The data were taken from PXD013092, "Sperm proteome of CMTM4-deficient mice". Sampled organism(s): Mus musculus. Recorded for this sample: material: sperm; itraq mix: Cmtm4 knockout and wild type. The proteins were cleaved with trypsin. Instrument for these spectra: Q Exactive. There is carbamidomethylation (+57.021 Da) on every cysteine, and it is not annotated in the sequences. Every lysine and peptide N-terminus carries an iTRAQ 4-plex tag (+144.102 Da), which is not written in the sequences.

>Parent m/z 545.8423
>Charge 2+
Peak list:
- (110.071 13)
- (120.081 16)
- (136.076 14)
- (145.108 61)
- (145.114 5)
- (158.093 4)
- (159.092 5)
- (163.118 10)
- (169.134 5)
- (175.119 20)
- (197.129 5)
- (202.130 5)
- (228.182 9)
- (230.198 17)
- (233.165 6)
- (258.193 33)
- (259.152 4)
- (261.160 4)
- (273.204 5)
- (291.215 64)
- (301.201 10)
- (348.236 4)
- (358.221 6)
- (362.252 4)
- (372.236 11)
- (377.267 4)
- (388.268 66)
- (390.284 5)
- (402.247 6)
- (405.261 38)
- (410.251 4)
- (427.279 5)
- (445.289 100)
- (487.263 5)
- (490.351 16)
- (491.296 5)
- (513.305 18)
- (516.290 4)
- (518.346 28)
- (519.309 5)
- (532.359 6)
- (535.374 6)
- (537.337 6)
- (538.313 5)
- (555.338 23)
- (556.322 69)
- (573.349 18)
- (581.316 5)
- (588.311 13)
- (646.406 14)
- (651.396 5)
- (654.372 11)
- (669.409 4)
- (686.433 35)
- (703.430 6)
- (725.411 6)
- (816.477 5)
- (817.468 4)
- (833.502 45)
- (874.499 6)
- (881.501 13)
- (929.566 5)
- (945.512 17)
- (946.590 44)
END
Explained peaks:
mz,ion
291.215,y1 +K
388.268,y2 +P
445.289,y3 +G
573.349,y4 +Q
686.433,y5 +L
833.502,y6 +F
258.193,b1 +L
405.261,b2 +F
518.346,b3 +L
646.406,b4 +Q
703.430,b5 +G
273.204,y1-H2O
427.279,y3-H2O
555.338,y4-H2O
556.322,y4-NH3
669.409,y5-NH3
816.477,y6-NH3
230.198,a1
377.267,a2
490.351,a3
537.337,precursor-NH3^2
233.165,int(FL-CO)
261.160,int(FL)
120.081,imm F
145.108,tag ion
Likeliest peptide: LFLQGPK
Confidence: highly likely, 90%
Modifications: only the fixed ones; Monoisotopic mass: 1089.6790 Da; Precursor mass error: -8.2 ppm; Intensity explained: 67%; Bond coverage: 6 of 6; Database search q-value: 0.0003; Order taken from the database: none